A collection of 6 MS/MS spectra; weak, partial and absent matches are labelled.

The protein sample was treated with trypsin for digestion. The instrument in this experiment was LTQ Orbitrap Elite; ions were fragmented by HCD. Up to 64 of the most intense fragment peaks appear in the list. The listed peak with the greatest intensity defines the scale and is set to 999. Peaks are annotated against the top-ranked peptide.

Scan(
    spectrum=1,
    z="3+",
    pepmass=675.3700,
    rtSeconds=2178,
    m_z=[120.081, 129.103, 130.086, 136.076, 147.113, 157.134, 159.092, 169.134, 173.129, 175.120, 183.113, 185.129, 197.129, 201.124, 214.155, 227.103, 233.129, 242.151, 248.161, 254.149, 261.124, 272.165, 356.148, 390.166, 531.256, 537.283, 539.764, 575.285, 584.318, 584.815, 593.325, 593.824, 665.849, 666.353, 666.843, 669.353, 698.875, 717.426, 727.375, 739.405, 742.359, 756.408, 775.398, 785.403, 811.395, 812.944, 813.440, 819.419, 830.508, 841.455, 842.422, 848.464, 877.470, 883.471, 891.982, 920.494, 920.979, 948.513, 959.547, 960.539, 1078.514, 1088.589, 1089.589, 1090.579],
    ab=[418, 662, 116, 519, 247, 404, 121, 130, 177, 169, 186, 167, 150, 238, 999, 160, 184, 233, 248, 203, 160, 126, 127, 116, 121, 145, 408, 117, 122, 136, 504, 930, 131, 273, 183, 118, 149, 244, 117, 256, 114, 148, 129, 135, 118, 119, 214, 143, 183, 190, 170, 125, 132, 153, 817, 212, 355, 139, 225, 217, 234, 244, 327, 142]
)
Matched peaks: 129.103 y(1)-H2O | 130.086 y(1)-NH3 | 136.076 Imm-Y | 147.113 y(1) | 214.155 a(2) | 242.151 b(2) | 584.815 b(11)(2+) | 666.353 b(12)(2+) | 669.353 p-H2O(3+) | 756.408 y(13)(2+) | 812.944 y(14)(2+) | 813.440 y(14)(2+) iso1 | 848.464 y(15)(2+) | 883.471 y(16)-NH3(2+) | 891.982 y(16)(2+) | 948.513 y(17)(2+)
Putative IDs:
  (+57.02)-ALSAIDVIGDRYPAHLQK	low, 50%

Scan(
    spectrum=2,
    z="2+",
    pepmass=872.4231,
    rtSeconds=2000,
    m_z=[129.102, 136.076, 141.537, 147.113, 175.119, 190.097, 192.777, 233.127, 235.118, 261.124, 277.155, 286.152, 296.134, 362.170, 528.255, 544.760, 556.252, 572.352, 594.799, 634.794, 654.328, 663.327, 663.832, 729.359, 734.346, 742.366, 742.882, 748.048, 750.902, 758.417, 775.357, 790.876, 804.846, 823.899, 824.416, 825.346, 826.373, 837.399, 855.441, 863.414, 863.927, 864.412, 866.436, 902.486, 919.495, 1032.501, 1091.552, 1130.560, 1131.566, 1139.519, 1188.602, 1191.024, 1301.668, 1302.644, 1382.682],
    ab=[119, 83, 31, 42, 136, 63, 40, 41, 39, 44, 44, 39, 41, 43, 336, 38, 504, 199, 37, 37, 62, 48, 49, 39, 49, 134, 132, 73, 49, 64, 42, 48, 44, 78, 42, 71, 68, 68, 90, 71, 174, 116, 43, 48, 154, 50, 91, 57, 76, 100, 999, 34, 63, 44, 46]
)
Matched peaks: 136.076 Imm-Y | 175.119 y(1) | 233.127 a(2) | 235.118 int. HP | 261.124 b(2) | 286.152 y(2)-NH3 | 296.134 int. TGH | 362.170 b(3) | 528.255 a(5) | 556.252 b(5) | 572.352 y(5) | 594.799 y(11)(2+) | 654.328 y(12)-H2O(2+) | 663.327 y(12)(2+) | 663.832 y(12)(2+) iso1 | 742.366 y(14)(2+) | 823.899 y(15)(2+) | 825.346 b(8) | 863.414 p-H2O(2+) | 919.495 y(8) | 1091.552 y(10) | 1188.602 y(11) | 1382.682 y(13)
Putative IDs:
  PYTGHPGDAFEGLVQR	very high, 99%

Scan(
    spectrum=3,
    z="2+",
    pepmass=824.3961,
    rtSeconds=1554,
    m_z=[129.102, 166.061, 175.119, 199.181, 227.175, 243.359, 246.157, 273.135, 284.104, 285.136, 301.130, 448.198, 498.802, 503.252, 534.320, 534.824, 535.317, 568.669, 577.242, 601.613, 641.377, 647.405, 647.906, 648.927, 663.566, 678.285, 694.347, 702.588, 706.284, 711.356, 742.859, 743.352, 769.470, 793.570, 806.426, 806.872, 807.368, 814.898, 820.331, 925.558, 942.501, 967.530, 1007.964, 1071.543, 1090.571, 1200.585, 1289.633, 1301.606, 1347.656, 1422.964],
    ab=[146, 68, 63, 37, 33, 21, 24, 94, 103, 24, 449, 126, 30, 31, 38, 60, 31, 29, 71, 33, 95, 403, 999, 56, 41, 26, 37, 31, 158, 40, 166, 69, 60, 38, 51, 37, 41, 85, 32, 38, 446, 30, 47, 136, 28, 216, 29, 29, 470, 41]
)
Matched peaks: 175.119 y(1) | 246.157 y(2) | 273.135 a(2) | 285.136 int. HF | 301.130 b(2) | 448.198 b(3) | 577.242 b(4) | 678.285 a(5) | 706.284 b(5) | 742.859 y(13)(2+) | 942.501 y(9) | 1071.543 y(10) | 1200.585 y(11) | 1347.656 y(12)
Putative IDs:
  YHFEQ(+0.98)PTAAVQEAR	very high, 99%

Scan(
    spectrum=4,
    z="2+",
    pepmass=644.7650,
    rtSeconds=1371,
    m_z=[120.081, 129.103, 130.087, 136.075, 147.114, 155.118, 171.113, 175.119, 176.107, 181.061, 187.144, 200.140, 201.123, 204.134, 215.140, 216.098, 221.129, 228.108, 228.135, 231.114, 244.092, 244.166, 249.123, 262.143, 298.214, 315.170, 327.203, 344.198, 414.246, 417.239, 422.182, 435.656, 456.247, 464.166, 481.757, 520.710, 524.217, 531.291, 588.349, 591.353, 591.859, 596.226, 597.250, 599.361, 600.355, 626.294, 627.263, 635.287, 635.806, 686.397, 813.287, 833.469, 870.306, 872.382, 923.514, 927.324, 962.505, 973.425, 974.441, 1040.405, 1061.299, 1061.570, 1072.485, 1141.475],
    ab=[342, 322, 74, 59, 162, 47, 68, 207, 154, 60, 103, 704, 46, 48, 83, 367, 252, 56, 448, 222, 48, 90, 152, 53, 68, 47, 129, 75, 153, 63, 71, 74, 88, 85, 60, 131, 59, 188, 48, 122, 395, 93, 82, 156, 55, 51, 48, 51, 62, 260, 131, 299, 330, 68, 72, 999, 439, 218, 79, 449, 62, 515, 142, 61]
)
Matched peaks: 120.081 Imm-F | 175.119 y(1) | 221.129 a(2) | 228.135 int. LGG | 231.114 b(2)-H2O | 249.123 b(2) | 344.198 b(3)-H2O | 422.182 y(3) | 435.656 y(7)(2+) | 464.166 y(8)(2+) | 520.710 y(9)(2+) | 596.226 y(4) | 813.287 y(6) | 870.306 y(7) | 927.324 y(8) | 1040.405 y(9) | 1141.475 y(10)
Putative IDs:
  FTLGGGC(+57.02)C(+71.04)SC(+57.02)R	high, 90%

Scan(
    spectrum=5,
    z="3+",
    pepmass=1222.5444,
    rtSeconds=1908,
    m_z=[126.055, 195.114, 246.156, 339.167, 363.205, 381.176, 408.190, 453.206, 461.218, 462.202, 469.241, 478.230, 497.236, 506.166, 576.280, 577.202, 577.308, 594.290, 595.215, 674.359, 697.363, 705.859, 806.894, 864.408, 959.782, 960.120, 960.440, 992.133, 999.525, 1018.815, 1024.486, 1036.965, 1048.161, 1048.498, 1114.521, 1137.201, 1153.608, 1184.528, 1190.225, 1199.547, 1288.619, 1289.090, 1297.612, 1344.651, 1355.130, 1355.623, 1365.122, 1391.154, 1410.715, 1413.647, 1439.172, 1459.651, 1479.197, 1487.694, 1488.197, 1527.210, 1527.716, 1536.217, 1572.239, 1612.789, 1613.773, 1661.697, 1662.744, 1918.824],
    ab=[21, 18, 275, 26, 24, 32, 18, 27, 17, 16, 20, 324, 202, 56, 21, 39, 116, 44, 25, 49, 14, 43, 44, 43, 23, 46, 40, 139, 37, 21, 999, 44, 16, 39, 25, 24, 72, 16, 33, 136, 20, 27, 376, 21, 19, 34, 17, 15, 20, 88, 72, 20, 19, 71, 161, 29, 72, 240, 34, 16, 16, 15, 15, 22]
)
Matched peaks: 195.114 int. PP | 246.156 y(2) | 363.205 int. APPP | 381.176 int. PPAD | 478.230 int. PPPAD | 497.236 b(6)-H3PO4 | 506.166 b(5)-H2O | 577.202 b(6)-H2O | 577.308 y(12)(2+) | 594.290 b(7)-H3PO4 | 595.215 b(6) | 697.363 y(7) | 705.859 y(15)(2+) | 806.894 y(17)(2+) | 864.408 y(18)(2+) | 1036.965 y(21)(2+) | 1153.608 y(12) | 1199.547 y(24)(2+) | 1288.619 y(26)-H2O(2+) | 1289.090 y(26)-NH3(2+) | 1297.612 y(26)(2+) | 1355.130 y(27)(2+) | 1355.623 y(27)(2+) iso1 | 1410.715 y(15) | 1439.172 y(29)(2+) | 1479.197 y(30)-NH3(2+) | 1487.694 y(30)(2+) | 1488.197 y(30)(2+) iso1 | 1527.210 y(31)-H2O(2+) | 1527.716 y(31)-NH3(2+) | 1536.217 y(31)(2+) | 1612.789 y(17) | 1613.773 y(33)-NH3(2+)
Putative IDs:
  TGS(+79.97)PTAPPPADPVPLDTEDDSDAADGTAARPAAPDAR	moderate, 80%
  T(+79.97)GSPTAPPPADPVPLDTEDDSDAADGTAARPAAPDAR	very low, 5%
Too few site-determining ions to place the modification firmly.

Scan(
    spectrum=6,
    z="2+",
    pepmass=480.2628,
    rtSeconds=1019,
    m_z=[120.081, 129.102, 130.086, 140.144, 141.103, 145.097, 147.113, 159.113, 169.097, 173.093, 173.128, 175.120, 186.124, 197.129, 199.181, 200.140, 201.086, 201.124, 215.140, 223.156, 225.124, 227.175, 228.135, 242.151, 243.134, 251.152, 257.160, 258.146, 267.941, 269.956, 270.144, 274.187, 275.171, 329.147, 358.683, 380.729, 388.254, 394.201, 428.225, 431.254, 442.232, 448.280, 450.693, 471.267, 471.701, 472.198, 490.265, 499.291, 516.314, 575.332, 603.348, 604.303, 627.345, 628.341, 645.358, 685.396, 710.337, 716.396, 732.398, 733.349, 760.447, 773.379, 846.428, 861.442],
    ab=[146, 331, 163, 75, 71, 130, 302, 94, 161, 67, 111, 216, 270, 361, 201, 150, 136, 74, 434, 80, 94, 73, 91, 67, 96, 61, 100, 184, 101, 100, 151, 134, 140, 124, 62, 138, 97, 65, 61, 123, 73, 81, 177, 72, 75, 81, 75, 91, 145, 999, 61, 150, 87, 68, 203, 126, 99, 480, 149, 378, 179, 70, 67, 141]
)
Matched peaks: 129.102 y(1)-H2O | 130.086 y(1)-NH3 | 147.113 y(1) | 215.140 a(2) | 225.124 b(2)-H2O | 243.134 b(2) | 257.160 y(2)-H2O | 258.146 y(2)-NH3 | 275.171 y(2) | 329.147 int. AEQ | 388.254 y(3) | 442.232 int. AEQI | 499.291 y(4)-NH3 | 516.314 y(4) | 627.345 y(5)-H2O | 645.358 y(5) | 716.396 y(6)
Putative IDs:
  LEAEQIQK as its M+1 isotope	very high, 99%